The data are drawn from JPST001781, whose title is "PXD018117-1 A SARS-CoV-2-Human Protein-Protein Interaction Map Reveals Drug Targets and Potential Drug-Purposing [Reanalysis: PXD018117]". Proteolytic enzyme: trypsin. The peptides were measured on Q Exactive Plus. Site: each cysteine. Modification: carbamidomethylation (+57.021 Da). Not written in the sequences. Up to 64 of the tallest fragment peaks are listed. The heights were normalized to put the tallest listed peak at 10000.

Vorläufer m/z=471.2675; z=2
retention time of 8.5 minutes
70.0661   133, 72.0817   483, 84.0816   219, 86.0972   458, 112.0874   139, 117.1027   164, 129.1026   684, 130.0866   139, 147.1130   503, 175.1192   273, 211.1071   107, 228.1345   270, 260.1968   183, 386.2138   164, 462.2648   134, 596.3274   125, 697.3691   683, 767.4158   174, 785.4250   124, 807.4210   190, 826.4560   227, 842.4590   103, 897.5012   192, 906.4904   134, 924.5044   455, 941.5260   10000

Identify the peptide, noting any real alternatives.
VQTARPNR [near certain]

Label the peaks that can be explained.
941.5260,prec
697.3691,y6-NH3
72.0817,Imm-V
175.1192,y1
228.1345,b2
767.4158,b7
386.2138,y3
112.0874,Imm-R-NH3
462.2648,prec-H2O++
70.0661,Imm-P
596.3274,y5-NH3
211.1071,b2-NH3
842.4590,y7

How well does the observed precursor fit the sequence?
The calculated m/z equals 471.2674; accordingly, the error equals +0.2 ppm.

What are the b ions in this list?
b2 and b7.